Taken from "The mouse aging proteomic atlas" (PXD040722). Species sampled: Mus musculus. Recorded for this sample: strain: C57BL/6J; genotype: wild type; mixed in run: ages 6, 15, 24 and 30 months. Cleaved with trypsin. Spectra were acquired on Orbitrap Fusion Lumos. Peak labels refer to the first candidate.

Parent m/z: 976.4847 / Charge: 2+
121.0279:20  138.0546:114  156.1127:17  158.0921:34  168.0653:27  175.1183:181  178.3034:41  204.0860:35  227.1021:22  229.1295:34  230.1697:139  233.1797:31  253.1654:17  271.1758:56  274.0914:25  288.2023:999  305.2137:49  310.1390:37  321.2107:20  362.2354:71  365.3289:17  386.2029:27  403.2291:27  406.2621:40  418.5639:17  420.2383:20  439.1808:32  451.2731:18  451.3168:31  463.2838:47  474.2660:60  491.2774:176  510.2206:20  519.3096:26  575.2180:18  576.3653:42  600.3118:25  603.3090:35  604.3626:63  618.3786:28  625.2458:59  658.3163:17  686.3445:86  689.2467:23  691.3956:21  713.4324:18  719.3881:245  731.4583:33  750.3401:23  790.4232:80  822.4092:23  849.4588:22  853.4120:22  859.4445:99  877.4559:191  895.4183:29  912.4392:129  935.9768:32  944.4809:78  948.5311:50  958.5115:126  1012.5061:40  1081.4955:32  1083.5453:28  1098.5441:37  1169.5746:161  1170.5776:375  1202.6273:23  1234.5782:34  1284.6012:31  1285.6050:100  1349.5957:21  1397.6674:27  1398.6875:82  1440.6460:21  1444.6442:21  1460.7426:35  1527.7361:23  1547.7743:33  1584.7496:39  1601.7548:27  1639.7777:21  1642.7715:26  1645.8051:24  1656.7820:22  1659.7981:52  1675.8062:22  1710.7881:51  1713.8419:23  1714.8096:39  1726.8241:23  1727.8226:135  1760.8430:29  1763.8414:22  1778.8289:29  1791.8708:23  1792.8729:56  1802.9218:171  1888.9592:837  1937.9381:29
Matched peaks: 175.1183 [y(1)], 288.2023 [y(2)], 403.2291 [y(3)], 474.2660 [y(4)], 603.3090 [y(5)], 750.3401 [y(6)], 362.2354 [b(1)], 491.2774 [b(2)], 604.3626 [b(3)], 719.3881 [b(4)], 790.4232 [b(5)], 877.4559 [b(6)], 1202.6273 [b(9)], 158.0921 [y(1)-NH3], 271.1758 [y(2)-NH3], 386.2029 [y(3)-NH3], 686.3445 [y(6)-CH4SO], 912.4392 [y(8)-CH4SO], 1098.5441 [y(10)-CH4SO], 1169.5746 [y(11)-CH4SO], 1284.6012 [y(12)-CH4SO], 859.4445 [b(6)-H2O], 958.5115 [b(7)-H2O], 1713.8419 [b(14)-CH4SO], 463.2838 [a(2)], 576.3653 [a(3)], 691.3956 [a(4)], 849.4588 [a(6)], 944.4809 [precursor-CH4SO++], 689.2467 [internal-PEM(ox)EAD], 305.2137 [intact tag]
Candidates:
1. (tmtpro)-GEIDASVPEM(ox)EADLR, secure
PTMs: a TMTpro tag on the N-terminus and oxidation on M10 | Molecular formula: C75[13C]7H135N19[15N]2O31S | Matched intensity: 47% | From protein: AHNAK nucleoprotein (Ahnak, E9Q616) | Protein positions: 1909-1923 | Organism: Mus musculus | Precursor neutral mass: 1950.955 Da | Residues the ladder does not order: V7-E9